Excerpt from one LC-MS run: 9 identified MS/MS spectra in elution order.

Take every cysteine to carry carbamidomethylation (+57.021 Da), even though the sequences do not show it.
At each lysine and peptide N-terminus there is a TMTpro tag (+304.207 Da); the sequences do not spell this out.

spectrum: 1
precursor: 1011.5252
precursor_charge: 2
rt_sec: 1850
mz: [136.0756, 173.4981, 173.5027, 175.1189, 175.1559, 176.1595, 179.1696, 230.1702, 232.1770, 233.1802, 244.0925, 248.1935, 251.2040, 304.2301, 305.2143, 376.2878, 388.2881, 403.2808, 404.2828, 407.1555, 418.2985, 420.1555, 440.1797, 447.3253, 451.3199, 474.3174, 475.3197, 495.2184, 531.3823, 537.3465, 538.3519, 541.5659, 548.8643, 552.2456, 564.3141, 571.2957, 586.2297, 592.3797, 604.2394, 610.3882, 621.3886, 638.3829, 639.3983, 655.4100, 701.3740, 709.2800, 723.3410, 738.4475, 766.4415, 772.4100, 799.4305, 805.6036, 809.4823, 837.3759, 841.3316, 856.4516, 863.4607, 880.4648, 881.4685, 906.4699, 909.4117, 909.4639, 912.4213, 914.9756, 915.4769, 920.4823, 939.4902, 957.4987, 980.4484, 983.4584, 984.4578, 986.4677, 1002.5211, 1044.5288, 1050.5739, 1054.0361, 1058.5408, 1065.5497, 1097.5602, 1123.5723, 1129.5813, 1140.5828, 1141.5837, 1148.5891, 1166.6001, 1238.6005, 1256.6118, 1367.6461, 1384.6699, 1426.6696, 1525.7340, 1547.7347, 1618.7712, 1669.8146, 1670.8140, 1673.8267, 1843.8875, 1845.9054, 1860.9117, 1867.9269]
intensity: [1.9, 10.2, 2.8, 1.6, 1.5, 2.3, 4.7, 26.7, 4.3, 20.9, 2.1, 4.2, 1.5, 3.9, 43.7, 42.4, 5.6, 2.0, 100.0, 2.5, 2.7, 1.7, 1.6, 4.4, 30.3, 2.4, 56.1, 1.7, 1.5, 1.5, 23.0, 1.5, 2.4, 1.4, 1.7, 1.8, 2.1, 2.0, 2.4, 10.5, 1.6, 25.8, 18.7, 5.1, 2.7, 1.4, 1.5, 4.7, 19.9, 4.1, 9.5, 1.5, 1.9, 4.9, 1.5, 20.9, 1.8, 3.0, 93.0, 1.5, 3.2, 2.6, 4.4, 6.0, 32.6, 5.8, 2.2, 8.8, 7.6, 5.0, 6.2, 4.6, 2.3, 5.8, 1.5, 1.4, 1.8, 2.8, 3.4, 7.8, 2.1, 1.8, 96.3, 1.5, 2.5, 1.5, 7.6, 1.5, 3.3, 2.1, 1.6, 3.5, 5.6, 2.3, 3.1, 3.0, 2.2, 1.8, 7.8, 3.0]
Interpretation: VAYQDPSTGCTSK
P(correct): 99%
Precursor neutral mass: 2021.036 Da; Residues whose order the peaks leave open: none
Matched peaks: y1 +K 451.3199, y2 +S 538.3519, y3 +T 639.3983, y4 +C 799.4305, y5 +G 856.4516, y6 +T 957.4987, y7 +S 1044.5288, y8 +P 1141.5837, y8(2+) 571.2957, y9 +D 1256.6118, y10 +Q 1384.6699, y11 +Y 1547.7347, y12 +A 1618.7712, b1 +V 404.2828, b2 +A 475.3197, b3 +Y 638.3829, b4 +Q 766.4415, b5 +D 881.4685, b7 +PS 1065.5497, b8 +T 1166.6001, y3-18 621.3886, y6-18 939.4902, y8-18 1123.5723, y9-18 1238.6005, y10-17 1367.6461, b5-18 863.4607, b8-18 1148.5891, a1 376.2878, a2 447.3253, a3 610.3882, a4 738.4475, prec-18(2+) 1002.5211, internal QD 244.0925, internal YQD 407.1555, internal TGCT 420.1555, internal PSTGCT 604.2394, immonium Y 136.0756, intact tag 305.2143

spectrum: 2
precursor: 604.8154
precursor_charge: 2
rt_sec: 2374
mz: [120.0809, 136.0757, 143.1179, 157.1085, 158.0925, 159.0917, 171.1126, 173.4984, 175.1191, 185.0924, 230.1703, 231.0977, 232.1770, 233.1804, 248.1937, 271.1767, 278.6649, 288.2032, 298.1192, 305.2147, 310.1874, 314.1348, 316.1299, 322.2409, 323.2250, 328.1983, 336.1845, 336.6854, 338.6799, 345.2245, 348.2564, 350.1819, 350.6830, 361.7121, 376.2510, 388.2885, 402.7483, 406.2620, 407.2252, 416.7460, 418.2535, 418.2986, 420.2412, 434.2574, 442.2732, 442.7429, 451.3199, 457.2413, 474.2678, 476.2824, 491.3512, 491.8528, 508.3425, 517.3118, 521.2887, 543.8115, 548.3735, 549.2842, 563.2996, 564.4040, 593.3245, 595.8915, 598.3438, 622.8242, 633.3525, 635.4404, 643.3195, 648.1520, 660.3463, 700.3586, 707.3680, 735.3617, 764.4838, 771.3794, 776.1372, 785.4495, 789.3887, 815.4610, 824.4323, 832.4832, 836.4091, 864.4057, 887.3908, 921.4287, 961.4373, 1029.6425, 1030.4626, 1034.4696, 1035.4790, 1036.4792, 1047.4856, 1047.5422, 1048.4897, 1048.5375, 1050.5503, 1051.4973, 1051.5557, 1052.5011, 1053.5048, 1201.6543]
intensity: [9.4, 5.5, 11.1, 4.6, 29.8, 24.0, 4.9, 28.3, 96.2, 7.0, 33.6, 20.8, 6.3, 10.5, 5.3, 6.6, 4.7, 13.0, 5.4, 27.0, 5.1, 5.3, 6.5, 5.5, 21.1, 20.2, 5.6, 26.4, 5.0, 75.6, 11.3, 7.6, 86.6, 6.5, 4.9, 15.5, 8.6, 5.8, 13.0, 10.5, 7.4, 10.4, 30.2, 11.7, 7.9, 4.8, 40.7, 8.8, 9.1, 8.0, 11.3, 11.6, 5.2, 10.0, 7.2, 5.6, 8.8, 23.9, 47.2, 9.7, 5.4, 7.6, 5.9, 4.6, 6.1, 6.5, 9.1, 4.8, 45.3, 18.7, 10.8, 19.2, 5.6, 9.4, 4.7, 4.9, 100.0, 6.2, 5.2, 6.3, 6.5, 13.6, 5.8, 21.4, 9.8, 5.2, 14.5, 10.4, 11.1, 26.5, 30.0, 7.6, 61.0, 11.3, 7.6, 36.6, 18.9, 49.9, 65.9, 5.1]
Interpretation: DEWEGLR
P(correct): 99%
Precursor neutral mass: 1207.616 Da; Residues whose order the peaks leave open: none
Matched peaks: y1 +R 175.1191, y2 +L 288.2032, y3 +G 345.2245, y4 +E 474.2678, y5 +W 660.3463, y6 +E 789.3887, b1 +D 420.2412, b2 +E 549.2842, b3 +W 735.3617, b4 +E 864.4057, b5 +G 921.4287, y1-18 157.1085, y1-17 158.0925, y2-17 271.1767, y3-17 328.1983, y4-17 457.2413, y5-17 643.3195, y6-18 771.3794, a2 521.2887, a3 707.3680, a4 836.4091, immonium W 159.0917, intact tag 305.2147

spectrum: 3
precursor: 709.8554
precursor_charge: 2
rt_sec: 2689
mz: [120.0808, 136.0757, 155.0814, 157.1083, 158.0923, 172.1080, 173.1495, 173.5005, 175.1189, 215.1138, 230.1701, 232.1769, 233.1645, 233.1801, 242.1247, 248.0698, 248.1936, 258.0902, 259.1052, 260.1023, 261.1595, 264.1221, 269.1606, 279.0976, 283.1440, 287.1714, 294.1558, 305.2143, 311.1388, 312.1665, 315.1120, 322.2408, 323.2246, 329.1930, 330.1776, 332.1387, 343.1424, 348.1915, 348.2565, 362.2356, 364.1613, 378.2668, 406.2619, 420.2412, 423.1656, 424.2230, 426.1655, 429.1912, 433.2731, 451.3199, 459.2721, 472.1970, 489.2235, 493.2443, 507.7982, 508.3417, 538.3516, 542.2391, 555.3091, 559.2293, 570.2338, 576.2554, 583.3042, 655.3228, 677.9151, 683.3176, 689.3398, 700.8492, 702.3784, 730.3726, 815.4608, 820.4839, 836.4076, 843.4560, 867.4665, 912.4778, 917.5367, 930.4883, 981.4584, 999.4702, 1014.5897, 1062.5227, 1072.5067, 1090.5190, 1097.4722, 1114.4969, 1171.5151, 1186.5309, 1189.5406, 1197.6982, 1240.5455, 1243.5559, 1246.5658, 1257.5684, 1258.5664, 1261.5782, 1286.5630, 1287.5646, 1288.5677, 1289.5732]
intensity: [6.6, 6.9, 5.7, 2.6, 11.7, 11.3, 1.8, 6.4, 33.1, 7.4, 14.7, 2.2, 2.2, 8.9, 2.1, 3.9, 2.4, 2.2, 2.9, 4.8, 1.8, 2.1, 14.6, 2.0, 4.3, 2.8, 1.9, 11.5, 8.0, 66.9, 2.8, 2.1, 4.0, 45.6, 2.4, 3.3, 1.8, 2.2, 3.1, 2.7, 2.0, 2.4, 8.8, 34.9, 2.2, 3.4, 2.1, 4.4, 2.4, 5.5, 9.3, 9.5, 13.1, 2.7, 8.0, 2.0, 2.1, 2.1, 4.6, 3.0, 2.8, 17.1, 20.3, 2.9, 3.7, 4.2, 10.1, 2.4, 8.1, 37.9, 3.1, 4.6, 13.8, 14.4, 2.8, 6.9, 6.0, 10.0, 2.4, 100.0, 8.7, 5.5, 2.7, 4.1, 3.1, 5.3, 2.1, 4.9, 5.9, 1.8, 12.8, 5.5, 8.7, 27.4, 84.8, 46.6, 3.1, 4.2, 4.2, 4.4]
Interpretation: DYFISCPGR
P(correct): 99%
Precursor neutral mass: 1417.696 Da; Residues whose order the peaks leave open: P7-G8
Matched peaks: y1 +R 175.1189, y3 +PG 329.1930, y4 +C 489.2235, y5 +S 576.2554, y6 +I 689.3398, y7 +F 836.4076, y8 +Y 999.4702, b1 +D 420.2412, b2 +Y 583.3042, b3 +F 730.3726, b4 +I 843.4560, b5 +S 930.4883, b6 +C 1090.5190, y1-18 157.1083, y1-17 158.0923, y2-17 215.1138, y3-17 312.1665, y4-17 472.1970, y5-17 559.2293, y8-18 981.4584, b5-18 912.4778, b6-18 1072.5067, a2 555.3091, a3 702.3784, a4 815.4608, a6 1062.5227, prec-18(2+) 700.8492, internal PG 155.0814, internal FI-28 233.1645, internal SC 248.0698, internal CP 258.0902, internal FI 261.1595, internal YF-28 283.1440, internal YF 311.1388, internal CPG 315.1120, internal FIS 348.1915, internal YFI 424.2230, immonium F 120.0808, immonium Y 136.0757, intact tag 305.2143

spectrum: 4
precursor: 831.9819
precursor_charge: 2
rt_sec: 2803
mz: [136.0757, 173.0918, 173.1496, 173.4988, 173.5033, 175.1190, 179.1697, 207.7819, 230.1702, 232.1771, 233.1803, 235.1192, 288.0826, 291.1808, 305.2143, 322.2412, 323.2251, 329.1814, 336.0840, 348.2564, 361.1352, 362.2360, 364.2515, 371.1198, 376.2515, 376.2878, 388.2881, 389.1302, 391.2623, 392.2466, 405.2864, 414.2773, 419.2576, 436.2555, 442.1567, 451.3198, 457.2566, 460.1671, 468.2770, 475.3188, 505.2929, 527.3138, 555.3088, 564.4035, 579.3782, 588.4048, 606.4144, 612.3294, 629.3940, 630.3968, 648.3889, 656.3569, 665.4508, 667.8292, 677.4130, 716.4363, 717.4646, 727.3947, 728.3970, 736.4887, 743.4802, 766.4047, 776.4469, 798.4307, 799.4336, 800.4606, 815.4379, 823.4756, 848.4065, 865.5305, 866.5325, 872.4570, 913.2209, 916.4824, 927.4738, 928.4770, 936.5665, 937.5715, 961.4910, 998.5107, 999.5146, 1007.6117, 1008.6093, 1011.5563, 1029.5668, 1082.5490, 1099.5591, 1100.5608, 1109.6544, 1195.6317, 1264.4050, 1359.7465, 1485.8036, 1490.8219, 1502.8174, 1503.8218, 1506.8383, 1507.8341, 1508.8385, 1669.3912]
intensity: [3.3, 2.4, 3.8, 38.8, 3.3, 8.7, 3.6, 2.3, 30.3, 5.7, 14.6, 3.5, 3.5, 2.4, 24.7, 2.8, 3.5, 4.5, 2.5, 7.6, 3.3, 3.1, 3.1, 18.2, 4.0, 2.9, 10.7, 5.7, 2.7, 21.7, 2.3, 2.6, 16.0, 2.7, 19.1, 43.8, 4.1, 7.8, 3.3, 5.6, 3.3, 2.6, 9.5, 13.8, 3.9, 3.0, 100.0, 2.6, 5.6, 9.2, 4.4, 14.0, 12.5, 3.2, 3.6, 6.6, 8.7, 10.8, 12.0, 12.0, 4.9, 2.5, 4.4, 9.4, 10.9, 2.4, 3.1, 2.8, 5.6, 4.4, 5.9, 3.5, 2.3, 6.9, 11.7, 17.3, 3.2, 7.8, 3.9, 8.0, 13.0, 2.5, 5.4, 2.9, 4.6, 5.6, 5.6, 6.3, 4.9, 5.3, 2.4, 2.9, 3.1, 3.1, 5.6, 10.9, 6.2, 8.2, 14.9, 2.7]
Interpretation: SYTAAEATLK
P(correct): 99%
Precursor neutral mass: 1661.949 Da; Residues whose order the peaks leave open: none
Matched peaks: y1 +K 451.3198, y2 +L 564.4035, y3 +T 665.4508, y4 +A 736.4887, y5 +E 865.5305, y6 +A 936.5665, y7 +A 1007.6117, b1 +S 392.2466, b2 +Y 555.3088, b3 +T 656.3569, b4 +A 727.3947, b5 +A 798.4307, b6 +E 927.4738, b7 +A 998.5107, b8 +T 1099.5591, a1 364.2515, a2 527.3138, prec-17(2+) 823.4756, immonium Y 136.0757, intact tag 305.2143, b8 iso1 1100.5608

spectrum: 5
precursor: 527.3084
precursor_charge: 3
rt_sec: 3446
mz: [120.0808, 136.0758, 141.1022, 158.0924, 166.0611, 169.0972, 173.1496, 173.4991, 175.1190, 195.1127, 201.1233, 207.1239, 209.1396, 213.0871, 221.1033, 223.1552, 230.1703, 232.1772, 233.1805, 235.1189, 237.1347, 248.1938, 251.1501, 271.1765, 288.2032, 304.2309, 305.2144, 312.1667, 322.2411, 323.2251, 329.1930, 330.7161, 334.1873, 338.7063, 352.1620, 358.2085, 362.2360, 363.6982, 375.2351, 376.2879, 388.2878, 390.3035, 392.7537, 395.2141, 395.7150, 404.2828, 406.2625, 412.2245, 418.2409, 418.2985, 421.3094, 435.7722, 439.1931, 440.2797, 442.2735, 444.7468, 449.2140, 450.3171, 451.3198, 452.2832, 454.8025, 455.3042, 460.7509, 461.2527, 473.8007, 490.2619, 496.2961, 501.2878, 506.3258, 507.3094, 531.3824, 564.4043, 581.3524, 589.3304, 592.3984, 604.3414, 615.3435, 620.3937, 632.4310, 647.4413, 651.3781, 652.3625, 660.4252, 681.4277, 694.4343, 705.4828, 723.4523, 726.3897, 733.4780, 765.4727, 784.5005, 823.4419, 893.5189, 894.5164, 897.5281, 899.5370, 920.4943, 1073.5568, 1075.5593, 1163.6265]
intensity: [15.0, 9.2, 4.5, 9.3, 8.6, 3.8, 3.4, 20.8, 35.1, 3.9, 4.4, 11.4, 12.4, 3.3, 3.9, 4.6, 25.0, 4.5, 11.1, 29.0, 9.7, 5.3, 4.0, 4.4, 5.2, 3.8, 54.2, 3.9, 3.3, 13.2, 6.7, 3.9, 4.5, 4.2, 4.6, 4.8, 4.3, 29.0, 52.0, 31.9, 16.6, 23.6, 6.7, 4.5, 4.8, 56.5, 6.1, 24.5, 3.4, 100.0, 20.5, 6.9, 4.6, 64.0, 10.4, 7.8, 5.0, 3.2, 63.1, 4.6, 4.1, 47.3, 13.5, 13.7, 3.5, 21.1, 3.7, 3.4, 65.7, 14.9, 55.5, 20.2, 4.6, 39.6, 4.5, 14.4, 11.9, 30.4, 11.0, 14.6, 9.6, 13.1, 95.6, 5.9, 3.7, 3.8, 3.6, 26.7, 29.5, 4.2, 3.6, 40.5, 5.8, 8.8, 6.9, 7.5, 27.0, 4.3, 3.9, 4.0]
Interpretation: LIEPPHVDSLR
P(correct): 99%
Precursor neutral mass: 1578.903 Da; Residues whose order the peaks leave open: none
Matched peaks: y1 +R 175.1190, y2 +L 288.2032, y3 +S 375.2351, y4 +D 490.2619, y5 +V 589.3304, y6 +H 726.3897, y6(2+) 363.6982, y7 +P 823.4419, y7(2+) 412.2245, y8 +P 920.4943, y8(2+) 460.7509, b1 +L 418.2985, b2 +I 531.3824, b3 +E 660.4252, b6(2+) +PPH 496.2961, y1-17 158.0924, y2-17 271.1765, y3-17 358.2085, a1 390.3035, a3 632.4310, internal PHV 334.1873, internal HVD 352.1620, internal HVDS 439.1931, internal PHVD 449.2140, intact tag 305.2144, y8(2+) iso1 461.2527

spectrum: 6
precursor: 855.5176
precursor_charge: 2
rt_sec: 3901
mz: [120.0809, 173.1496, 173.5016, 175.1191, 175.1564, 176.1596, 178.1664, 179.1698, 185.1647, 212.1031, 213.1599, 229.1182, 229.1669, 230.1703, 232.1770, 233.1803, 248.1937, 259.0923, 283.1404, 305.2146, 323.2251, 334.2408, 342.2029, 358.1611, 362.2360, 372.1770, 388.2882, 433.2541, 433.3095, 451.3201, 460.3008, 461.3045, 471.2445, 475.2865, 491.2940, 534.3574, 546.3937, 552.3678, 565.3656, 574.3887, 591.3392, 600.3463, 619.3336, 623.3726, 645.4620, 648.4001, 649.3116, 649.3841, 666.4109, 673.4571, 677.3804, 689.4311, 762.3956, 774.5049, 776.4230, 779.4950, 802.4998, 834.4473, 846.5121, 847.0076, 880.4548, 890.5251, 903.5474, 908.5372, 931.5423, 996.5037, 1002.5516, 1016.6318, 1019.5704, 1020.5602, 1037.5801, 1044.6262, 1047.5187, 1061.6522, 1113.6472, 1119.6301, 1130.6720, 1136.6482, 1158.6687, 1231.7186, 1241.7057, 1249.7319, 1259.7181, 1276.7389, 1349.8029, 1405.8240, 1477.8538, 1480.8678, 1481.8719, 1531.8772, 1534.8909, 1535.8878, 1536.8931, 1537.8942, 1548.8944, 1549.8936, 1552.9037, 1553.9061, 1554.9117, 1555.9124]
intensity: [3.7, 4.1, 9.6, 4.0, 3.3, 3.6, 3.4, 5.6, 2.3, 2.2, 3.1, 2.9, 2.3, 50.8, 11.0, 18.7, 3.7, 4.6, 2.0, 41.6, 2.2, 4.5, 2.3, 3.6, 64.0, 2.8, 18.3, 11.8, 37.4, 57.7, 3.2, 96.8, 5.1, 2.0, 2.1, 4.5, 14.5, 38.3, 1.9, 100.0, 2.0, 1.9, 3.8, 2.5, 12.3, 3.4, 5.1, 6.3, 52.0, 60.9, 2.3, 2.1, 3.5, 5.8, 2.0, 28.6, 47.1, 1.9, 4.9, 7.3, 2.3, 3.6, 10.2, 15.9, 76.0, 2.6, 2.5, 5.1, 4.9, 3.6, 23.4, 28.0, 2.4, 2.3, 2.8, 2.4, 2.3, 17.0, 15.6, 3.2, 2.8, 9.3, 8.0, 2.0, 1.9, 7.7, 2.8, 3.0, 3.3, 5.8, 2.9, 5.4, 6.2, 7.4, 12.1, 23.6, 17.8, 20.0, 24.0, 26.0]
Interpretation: GVLVEEINTK
P(correct): 99%
Precursor neutral mass: 1709.021 Da; Residues whose order the peaks leave open: none
Matched peaks: y1 +K 451.3201, y2 +T 552.3678, y3 +N 666.4109, y4 +I 779.4950, y5 +E 908.5372, y6 +E 1037.5801, y7 +V 1136.6482, y8 +L 1249.7319, b1 +G 362.2360, b2 +V 461.3045, b3 +L 574.3887, b4 +V 673.4571, b5 +E 802.4998, b6 +E 931.5423, b7 +I 1044.6262, b8 +N 1158.6687, b9 +T 1259.7181, y2-18 534.3574, y3-18 648.4001, y3-17 649.3841, y5-18 890.5251, y6-18 1019.5704, y6-17 1020.5602, y7-17 1119.6301, y8-18 1231.7186, b9-18 1241.7057, a1 334.2408, a2 433.3095, a3 546.3937, a4 645.4620, a5 774.5049, a6 903.5474, a7 1016.6318, a8 1130.6720, prec-18(2+) 846.5121, prec-17(2+) 847.0076, internal VL-28 185.1647, internal VL 213.1599, internal VE 229.1182, internal EE 259.0923, internal LVE 342.2029, internal VEE 358.1611, internal EEI 372.1770, internal LVEE 471.2445, intact tag 305.2146

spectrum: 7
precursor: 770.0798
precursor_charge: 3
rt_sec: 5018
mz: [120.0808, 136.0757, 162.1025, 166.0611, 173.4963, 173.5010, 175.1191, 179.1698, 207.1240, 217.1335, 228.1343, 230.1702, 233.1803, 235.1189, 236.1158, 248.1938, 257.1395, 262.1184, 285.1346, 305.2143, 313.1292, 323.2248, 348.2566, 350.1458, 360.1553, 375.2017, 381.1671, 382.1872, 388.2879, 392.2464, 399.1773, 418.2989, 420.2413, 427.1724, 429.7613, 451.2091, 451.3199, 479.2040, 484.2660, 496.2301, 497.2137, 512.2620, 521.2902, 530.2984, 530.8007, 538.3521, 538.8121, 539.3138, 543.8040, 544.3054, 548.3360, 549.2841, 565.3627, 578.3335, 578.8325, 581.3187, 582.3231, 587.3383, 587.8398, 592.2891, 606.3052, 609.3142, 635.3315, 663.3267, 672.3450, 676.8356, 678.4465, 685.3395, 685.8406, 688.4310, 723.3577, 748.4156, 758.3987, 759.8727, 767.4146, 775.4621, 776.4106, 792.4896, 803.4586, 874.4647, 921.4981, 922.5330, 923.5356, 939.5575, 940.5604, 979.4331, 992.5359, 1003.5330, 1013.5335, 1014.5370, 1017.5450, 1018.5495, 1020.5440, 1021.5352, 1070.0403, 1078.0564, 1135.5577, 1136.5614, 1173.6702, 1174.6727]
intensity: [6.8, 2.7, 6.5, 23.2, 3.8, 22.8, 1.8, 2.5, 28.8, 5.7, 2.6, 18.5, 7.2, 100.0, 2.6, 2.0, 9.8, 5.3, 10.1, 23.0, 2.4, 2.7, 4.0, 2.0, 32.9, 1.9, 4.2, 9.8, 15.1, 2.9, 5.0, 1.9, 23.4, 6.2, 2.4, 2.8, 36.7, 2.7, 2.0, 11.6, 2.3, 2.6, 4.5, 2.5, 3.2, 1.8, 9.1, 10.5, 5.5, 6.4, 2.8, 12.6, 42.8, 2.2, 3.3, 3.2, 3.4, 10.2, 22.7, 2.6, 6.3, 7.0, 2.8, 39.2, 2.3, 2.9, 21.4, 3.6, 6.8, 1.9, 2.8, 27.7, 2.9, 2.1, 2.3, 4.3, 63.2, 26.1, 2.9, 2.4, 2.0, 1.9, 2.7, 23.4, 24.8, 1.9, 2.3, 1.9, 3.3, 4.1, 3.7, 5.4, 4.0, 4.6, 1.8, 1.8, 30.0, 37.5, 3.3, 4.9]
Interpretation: DEGGLPFDPHFNINK
P(correct): 99%
Precursor neutral mass: 2307.218 Da; Residues whose order the peaks leave open: P6-D8
Matched peaks: y1 +K 451.3199, y2 +N 565.3627, y3 +I 678.4465, y4 +N 792.4896, y5 +F 939.5575, y6(2+) +H 538.8121, y7 +P 1173.6702, y7(2+) 587.3383, b1 +D 420.2413, b2 +E 549.2841, b3 +G 606.3052, b4 +G 663.3267, b5 +L 776.4106, b8 +PFD 1135.5577, b10(2+) +PH 685.3395, y2-17 548.3360, y4-17 775.4621, y5-17 922.5330, y6-17(2+) 530.2984, b5-18 758.3987, a1 392.2464, a2 521.2902, a4 635.3315, a5 748.4156, internal GGL 228.1343, internal DPH 350.1458, internal PFD 360.1553, internal FNI 375.2017, internal PHF 382.1872, internal HFN 399.1773, internal PHFN 496.2301, internal FDPH 497.2137, internal HFNI 512.2620, internal PHFNI 609.3142, internal PHFNIN 723.3577, immonium F 120.0808, intact tag 305.2143, y6-17(2+) iso1 530.8007, y6(2+) iso1 539.3138, y5 iso1 940.5604, b8 iso1 1136.5614

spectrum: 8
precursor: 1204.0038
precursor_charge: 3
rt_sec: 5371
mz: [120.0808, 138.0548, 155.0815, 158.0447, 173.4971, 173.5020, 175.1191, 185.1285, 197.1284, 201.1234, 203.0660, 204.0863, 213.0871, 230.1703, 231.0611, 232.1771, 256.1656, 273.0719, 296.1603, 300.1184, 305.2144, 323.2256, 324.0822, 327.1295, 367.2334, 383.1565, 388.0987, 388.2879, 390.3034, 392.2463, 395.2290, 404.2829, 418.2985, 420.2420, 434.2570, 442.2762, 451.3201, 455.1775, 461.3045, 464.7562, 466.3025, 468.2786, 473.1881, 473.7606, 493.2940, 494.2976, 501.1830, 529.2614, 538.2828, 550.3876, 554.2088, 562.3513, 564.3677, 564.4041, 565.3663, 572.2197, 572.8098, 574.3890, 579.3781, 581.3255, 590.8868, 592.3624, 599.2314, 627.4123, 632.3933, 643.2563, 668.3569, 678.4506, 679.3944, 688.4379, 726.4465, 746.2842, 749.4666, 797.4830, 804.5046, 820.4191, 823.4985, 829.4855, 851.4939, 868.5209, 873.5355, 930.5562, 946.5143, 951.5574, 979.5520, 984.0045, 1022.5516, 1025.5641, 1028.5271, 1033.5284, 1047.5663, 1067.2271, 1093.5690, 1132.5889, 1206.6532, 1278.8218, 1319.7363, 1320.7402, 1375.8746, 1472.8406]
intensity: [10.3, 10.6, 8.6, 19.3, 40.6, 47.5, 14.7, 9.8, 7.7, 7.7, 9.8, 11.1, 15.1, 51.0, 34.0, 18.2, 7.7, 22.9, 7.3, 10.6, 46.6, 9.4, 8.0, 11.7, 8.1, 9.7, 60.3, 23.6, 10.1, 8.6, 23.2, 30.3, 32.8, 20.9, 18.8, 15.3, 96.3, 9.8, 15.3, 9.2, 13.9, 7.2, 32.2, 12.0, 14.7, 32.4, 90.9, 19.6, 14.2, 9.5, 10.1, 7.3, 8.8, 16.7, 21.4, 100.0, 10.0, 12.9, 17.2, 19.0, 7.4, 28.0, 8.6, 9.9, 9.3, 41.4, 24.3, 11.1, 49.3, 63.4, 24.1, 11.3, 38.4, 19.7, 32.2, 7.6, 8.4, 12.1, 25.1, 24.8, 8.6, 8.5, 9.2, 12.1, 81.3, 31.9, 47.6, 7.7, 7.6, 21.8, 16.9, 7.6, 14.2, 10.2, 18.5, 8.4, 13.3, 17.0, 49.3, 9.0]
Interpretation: TSVSPSTELLPDSTSEEVAPPKPPLPGIR
P(correct): 90%
Precursor neutral mass: 3608.990 Da; Residues whose order the peaks leave open: T1-S2, P5-E8, P11-A19, P21-K22, P23-L25, P26-I28
Matched peaks: y1 +R 175.1191, y4 +PGI 442.2762, y7 +PPL 749.4666, y9 +PK 1278.8218, y10 +P 1375.8746, y10(2+) 688.4379, b2 +TS 493.2940, b3 +V 592.3624, b4 +S 679.3944, b8 1093.5690, b9 +L 1206.6532, b10 +L 1319.7363, b7-18 946.5143, a3 564.3677, intact tag 305.2144, b10 iso1 1320.7402

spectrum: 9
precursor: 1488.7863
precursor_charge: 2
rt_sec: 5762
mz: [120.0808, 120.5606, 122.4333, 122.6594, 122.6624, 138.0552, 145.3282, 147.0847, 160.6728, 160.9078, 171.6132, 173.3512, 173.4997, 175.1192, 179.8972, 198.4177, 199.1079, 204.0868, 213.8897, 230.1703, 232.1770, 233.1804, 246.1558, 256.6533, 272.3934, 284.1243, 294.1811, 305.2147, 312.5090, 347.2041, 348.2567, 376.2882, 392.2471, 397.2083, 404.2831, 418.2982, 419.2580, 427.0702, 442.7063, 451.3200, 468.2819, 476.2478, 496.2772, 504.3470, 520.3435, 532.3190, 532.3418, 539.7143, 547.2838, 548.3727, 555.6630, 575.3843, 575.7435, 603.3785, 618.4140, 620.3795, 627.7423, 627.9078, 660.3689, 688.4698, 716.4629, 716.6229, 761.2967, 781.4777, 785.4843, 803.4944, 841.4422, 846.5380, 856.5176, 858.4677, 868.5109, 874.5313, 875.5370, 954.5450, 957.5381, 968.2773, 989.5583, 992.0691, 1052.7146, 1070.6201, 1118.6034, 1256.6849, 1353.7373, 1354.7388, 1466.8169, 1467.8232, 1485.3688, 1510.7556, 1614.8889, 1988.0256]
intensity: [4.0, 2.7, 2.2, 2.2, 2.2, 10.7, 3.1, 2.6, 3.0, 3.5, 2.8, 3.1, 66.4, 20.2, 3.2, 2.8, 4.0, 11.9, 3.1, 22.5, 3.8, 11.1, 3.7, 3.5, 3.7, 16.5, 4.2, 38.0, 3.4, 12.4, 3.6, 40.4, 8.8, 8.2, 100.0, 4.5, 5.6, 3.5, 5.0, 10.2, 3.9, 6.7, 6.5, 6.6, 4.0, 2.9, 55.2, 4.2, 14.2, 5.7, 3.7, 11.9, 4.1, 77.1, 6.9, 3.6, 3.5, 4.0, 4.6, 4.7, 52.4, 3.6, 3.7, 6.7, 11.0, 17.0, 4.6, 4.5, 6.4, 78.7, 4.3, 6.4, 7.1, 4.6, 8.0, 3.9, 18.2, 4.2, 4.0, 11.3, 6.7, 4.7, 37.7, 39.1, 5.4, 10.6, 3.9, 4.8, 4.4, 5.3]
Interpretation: VQALSADEGTSFLPGELVPTLAETAR
P(correct): 90%
Precursor neutral mass: 2975.558 Da; Residues whose order the peaks leave open: G9-F12, G15-E16, P19-T20
Matched peaks: y1 +R 175.1192, y2 +A 246.1558, y3 +T 347.2041, y4 +E 476.2478, y5 +A 547.2838, y6 +L 660.3689, y8 +PT 858.4677, y9 +V 957.5381, y10 +L 1070.6201, y12 +GE 1256.6849, y13 +P 1353.7373, y14 +L 1466.8169, y19 1988.0256, b1 +V 404.2831, b2 +Q 532.3418, b3 +A 603.3785, b4 +L 716.4629, b5 +S 803.4944, b6 +A 874.5313, b7 +D 989.5583, b8 +E 1118.6034, y8-17 841.4422, b5-18 785.4843, b6-18 856.5176, a1 376.2882, a2 504.3470, a3 575.3843, a4 688.4698, a6 846.5380, internal PT 199.1079, internal PGE 284.1243, internal LPGE 397.2083, internal PGELV 496.2772, immonium F 120.0808, intact tag 305.2147, b6 iso1 875.5370, y13 iso1 1354.7388

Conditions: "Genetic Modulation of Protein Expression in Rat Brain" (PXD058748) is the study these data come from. This one is from Rattus norvegicus. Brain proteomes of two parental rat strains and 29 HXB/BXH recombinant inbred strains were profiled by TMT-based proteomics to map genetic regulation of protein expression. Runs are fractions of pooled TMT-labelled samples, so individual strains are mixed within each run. Conditions of this sample: material: whole brain. Protease: trypsin. Fragmentation by HCD; spectra measured on Orbitrap Fusion.